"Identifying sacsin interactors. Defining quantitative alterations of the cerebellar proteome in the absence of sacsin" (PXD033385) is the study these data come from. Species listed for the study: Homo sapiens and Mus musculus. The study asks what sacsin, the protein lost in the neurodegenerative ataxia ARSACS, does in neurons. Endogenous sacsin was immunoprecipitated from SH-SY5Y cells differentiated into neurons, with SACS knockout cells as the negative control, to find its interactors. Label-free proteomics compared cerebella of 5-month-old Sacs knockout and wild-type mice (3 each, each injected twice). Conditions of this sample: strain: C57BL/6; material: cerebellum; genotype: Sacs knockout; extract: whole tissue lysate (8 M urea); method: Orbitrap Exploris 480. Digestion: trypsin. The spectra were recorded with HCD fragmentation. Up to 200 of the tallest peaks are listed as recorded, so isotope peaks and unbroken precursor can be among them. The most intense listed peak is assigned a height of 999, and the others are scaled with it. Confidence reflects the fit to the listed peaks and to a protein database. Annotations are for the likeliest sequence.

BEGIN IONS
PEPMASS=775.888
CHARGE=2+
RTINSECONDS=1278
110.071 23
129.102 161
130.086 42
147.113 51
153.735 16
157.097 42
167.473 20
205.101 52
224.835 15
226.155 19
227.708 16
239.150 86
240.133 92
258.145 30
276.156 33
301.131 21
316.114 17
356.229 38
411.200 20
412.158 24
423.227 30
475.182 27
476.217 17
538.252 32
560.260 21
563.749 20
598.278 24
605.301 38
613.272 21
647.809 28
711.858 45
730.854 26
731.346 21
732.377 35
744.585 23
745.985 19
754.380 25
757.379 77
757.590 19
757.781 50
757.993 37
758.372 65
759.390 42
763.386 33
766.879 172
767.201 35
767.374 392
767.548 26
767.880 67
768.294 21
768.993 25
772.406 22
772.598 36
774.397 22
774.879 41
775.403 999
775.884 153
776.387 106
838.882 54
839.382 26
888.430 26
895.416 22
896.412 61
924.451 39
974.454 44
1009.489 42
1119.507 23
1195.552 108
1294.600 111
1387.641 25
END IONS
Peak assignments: y1+ +K at 147.113, y2+ +E at 276.156, y3+ +F at 423.227, y4+ +D at 538.252, y6+ +DD at 768.294, y7+ +K at 896.412, y8+ +L at 1009.489, y10+ +GE at 1195.552, y10++ at 598.278, y11+ +V at 1294.600, y11++ at 647.809, y12++ +K at 711.858, b3+ +QKV at 356.229, y1-H2O+ at 129.102, y1-NH3+ at 130.086, y2-H2O+ at 258.145, b2-H2O+ at 239.150, b2-NH3+ at 240.133, b12-NH3+ at 1387.641, prec-H2O++ at 766.879, prec-NH3++ at 767.374, internal VG at 157.097, prec-NH3++ isotope at 767.880
First choice: QKVGELKDDDFEK
P(correct): 99%
Share of listed intensity explained: 40%
Cleavages seen: 10 of 12
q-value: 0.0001
Measured neutral mass: 1549.761 Da